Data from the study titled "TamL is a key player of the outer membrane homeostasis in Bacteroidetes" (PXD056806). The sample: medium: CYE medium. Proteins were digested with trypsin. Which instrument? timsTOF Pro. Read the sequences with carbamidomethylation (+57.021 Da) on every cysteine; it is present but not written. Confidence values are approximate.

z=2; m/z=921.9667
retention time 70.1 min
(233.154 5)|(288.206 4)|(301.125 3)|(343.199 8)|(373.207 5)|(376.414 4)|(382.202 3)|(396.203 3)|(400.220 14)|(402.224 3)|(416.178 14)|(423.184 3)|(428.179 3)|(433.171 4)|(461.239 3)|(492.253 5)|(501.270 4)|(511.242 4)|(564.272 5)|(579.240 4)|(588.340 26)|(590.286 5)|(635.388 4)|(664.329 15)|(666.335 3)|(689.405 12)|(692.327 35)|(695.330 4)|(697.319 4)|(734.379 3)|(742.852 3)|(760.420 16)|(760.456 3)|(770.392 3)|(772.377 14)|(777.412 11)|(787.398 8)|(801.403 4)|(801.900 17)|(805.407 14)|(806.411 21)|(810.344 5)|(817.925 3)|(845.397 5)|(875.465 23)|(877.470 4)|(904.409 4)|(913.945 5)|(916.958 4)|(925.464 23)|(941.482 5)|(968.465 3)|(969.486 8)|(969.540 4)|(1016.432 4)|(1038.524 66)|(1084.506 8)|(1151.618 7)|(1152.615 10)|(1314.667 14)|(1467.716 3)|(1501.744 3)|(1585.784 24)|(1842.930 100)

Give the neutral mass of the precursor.
1841.919 Da [(m/z − 1.00728) × 2].

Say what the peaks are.
m/z 1842.930: prec
m/z 1038.524: y(9)
m/z 692.327: b(7)
m/z 588.340: y(5)
m/z 875.465: y(8)
m/z 760.420: y(7)
m/z 664.329: a(7)
m/z 1314.667: y(11)
m/z 805.407: b(8)
m/z 400.220: b(5)
m/z 689.405: y(6)
m/z 777.412: a(8)
m/z 787.398: b(8)-H2O
m/z 343.199: b(4)
m/z 1151.618: y(10)
m/z 511.242: b(6)-H2O
m/z 801.403: y(14)^2
m/z 288.206: y(2)
m/z 968.465: b(9)
m/z 382.202: b(5)-H2O

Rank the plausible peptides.
AGITGEYIYDATNVSLR
Confidence: 99%
Competing matches: none close

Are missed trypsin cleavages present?
None.